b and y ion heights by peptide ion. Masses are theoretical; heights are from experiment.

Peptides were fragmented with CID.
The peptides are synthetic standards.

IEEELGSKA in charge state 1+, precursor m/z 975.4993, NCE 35
305.18/4[y3] 362.20/35[y4] 372.18/27[b3] 475.29/51[y5] 501.22/47[b4] 604.33/39[y6] 614.30/36[b5] 671.32/20[b6]
733.37/100[y7] 758.36/58[b7] 862.42/12[y8] 886.45/53[b8]

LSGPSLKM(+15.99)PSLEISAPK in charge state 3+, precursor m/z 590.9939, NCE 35
201.12/7[b2] 244.17/4[y2] 258.14/1[b3] 315.20/3[y3] 355.20/1[b4] 379.23/2[y7^2+] 402.23/8[y4] 415.73/6[b8^2+]
442.23/3[b5] 464.25/3[b9^2+] 471.27/21[y9^2+] 507.77/11[b10^2+] 515.32/14[y5] 544.79/5[y10^2+] 555.31/12[b6] 564.31/14[b11^2+]
608.83/10[y11^2+] 628.83/8[b12^2+] 644.36/27[y6] 665.38/9[y12^2+] 683.41/8[b7] 685.37/3[b13^2+] 708.89/8[y13^2+] 728.89/2[b14^2+]
757.45/60[y7] 764.41/1[b15^2+] 785.93/100[y15^2+] 812.93/3[b16^2+] 829.45/43[y16^2+] 830.44/17[b8] 844.48/3[y8] 941.53/12[y9]
1014.53/1[b10]

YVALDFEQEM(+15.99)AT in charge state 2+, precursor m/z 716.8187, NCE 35
263.14/25[b2] 334.18/58[b3] 338.14/17[y3] 447.26/50[b4] 467.18/42[y4] 562.29/100[b5] 595.24/75[y5] 709.36/67[b6]
724.28/17[y6] 838.40/100[b7] 871.35/75[y7] 966.46/83[b8] 986.38/50[y8] 1095.50/50[b9] 1099.46/58[y9] 1170.50/8[y10]
1242.53/83[b10] 1313.57/33[b11]

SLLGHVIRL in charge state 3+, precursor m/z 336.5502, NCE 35
201.12/18[b2] 314.21/1[b3] 319.21/4[y5^2+] 347.72/11[y6^2+] 404.26/100[y7^2+] 460.81/4[y8^2+]

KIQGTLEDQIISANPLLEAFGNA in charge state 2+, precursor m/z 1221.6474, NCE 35
408.19/5[y4] 427.27/2[b4] 479.22/5[y5] 528.31/5[b5] 608.27/11[y6] 620.35/3[b11^2+] 641.40/6[b6] 699.39/3[b13^2+]
721.35/10[y7] 756.41/3[b14^2+] 770.44/14[b7] 804.93/5[b15^2+] 834.44/6[y8] 861.48/6[b16^2+] 885.47/29[b8] 918.02/8[b17^2+]
931.49/56[y9] 982.54/14[b18^2+] 1013.53/25[b9] 1018.06/16[b19^2+] 1045.53/32[y10] 1091.59/27[b20^2+] 1116.57/10[y11] 1120.10/22[b21^2+]
1126.61/75[b10] 1177.12/41[b22^2+] 1203.60/100[y12] 1239.69/87[b11] 1316.68/30[y13] 1326.73/21[b12] 1397.76/56[b13] 1429.77/14[y14]
1511.81/71[b14] 1557.83/13[y15] 1608.86/5[b15] 1672.85/6[y16] 1721.94/16[b16] 1801.90/5[y17] 1835.03/25[b17] 1964.07/17[b18]

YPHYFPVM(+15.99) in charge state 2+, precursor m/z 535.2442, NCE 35
166.05/13[y1] 261.12/12[b2] 265.12/14[y2] 354.66/3[b5^2+] 362.17/10[y3] 403.19/6[b6^2+] 405.19/2[y6^2+] 452.72/22[b7^2+]
453.71/100[y7^2+] 509.24/3[y4] 561.25/1[b4] 708.31/2[b5] 805.37/2[b6] 809.37/39[y6] 904.44/24[b7] 906.42/15[y7]

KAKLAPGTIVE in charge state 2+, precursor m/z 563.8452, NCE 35
200.14/1[b2] 247.13/20[y2] 256.68/3[b5^2+] 328.23/5[b3] 360.21/2[y3] 384.24/7[b8^2+] 441.32/59[b4] 490.32/100[b10^2+]
512.36/57[b5] 609.41/2[b6] 615.33/48[y6] 666.43/2[b7] 686.37/12[y7] 767.48/10[b8] 799.46/2[y8] 880.56/45[b9]
927.55/3[y9] 979.63/7[b10] 998.59/7[y10]

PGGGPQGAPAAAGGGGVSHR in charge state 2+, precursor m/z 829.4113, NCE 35
269.12/2[b4] 366.18/1[b5] 399.21/3[y3] 494.24/6[b6] 498.28/1[y4] 551.26/2[b7] 555.30/2[y5] 612.32/2[y6]
622.29/16[b8] 646.83/1[y15^2+] 669.34/3[y7] 695.35/6[y16^2+] 719.35/2[b9] 723.86/2[y17^2+] 726.36/14[y8] 752.37/7[y18^2+]
780.88/6[y19^2+] 790.38/4[b10] 797.40/14[y9] 861.42/2[b11] 868.44/9[y10] 932.46/5[b12] 939.48/2[y11] 1036.53/100[y12]
1107.57/10[y13] 1164.59/18[y14] 1259.61/2[b17] 1483.70/4[b19]

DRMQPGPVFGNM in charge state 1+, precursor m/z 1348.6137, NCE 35
531.23/3[b4] 664.31/3[y6] 685.31/1[b6] 721.33/1[y7] 818.39/20[y8] 1028.50/1[b9] 1085.52/5[b10] 1199.56/10[b11]
1233.59/100[y11]

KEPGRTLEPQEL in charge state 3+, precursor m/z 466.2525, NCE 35
261.14/4[y2] 391.73/1[b7^2+] 456.25/17[b8^2+] 486.26/4[y4] 568.32/28[b5] 633.33/100[b11^2+] 634.83/18[y11^2+]

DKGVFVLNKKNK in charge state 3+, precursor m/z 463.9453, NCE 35
244.13/12[b2] 261.16/6[y2] 389.25/6[y3] 400.22/3[b4] 437.25/6[b8^2+] 495.81/12[y8^2+] 501.29/3[b9^2+] 517.35/3[y4]
545.34/3[y9^2+] 547.29/6[b5] 565.34/79[b10^2+] 573.85/100[y10^2+] 622.36/21[b11^2+] 631.39/73[y5] 646.36/9[b6] 744.47/6[y6]

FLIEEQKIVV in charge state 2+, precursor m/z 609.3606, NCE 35
217.15/10[y2] 261.16/3[b2] 374.24/2[b3] 444.74/4[b7^2+] 458.33/2[y4] 479.28/3[y8^2+] 501.29/41[b8^2+] 503.29/3[b4]
550.82/100[b9^2+] 586.39/7[y5] 632.33/2[b5] 715.43/3[y6] 760.39/5[b6] 844.48/5[y7] 888.48/6[b7] 957.56/5[y8]
1001.57/43[b8] 1100.64/8[b9]

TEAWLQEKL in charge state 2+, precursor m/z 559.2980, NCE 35
231.10/44[b2] 259.15/1[y4^2+] 260.20/11[y2] 302.13/24[b3] 315.69/2[y5^2+] 389.24/13[y3] 444.25/3[y7^2+] 488.21/25[b4]
493.75/78[b8^2+] 508.77/2[y8^2+] 517.30/27[y4] 601.30/21[b5] 630.38/41[y5] 729.36/13[b6] 816.46/39[y6] 858.40/29[b7]
887.50/100[y7] 986.49/16[b8]